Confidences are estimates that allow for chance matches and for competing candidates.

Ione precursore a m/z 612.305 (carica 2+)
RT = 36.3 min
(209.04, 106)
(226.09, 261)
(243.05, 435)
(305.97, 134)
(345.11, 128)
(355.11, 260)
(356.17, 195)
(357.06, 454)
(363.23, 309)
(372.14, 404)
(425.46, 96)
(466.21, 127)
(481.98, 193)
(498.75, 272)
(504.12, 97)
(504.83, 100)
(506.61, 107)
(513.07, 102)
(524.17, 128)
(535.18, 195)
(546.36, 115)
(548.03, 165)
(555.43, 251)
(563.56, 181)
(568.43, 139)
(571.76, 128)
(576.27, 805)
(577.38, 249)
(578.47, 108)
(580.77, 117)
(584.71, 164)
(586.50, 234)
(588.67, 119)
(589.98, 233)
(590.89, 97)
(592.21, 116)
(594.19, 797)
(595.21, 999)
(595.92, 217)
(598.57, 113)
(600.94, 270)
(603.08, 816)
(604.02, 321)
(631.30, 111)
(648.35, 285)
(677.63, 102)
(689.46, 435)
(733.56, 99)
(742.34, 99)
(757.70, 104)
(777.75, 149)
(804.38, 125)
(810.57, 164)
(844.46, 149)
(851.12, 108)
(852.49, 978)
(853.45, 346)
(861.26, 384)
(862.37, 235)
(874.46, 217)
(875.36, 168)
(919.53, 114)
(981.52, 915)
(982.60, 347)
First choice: NQEYINVTSR - confident
Bond coverage: 6 of 9; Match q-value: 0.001; Observed mass: 1222.595 Da; Order not fixed by the main ion series: N6-V7, T8-R10
Labelled peaks: 226.09 b2-NH3 | 243.05 b2 | 355.11 b3-NH3 | 363.23 y3 | 372.14 b3 | 535.18 b4 | 555.43 y9++ | 576.27 y5 | 577.38 y5 iso1 | 603.08 p-H2O++ | 631.30 b5-NH3 | 648.35 b5 | 689.46 y6 | 852.49 y7 | 853.45 y7 iso1 | 981.52 y8 | 982.60 y8 iso1

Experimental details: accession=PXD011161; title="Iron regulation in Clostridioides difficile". The sample originates from Clostridioides difficile 050-P50-2011. Sample details: material: cells (cytoplasmic proteome); genotype: wild type; treatment: high iron; dose: 15 µM iron; time: exponential growth phase; medium: Clostridium difficile minimal medium (CDMM). Digestion of the proteins employed trypsin. Instrument: LTQ Orbitrap Elite (fragmentation by CID). The fragment scans are low resolution (about ±0.5 m/z).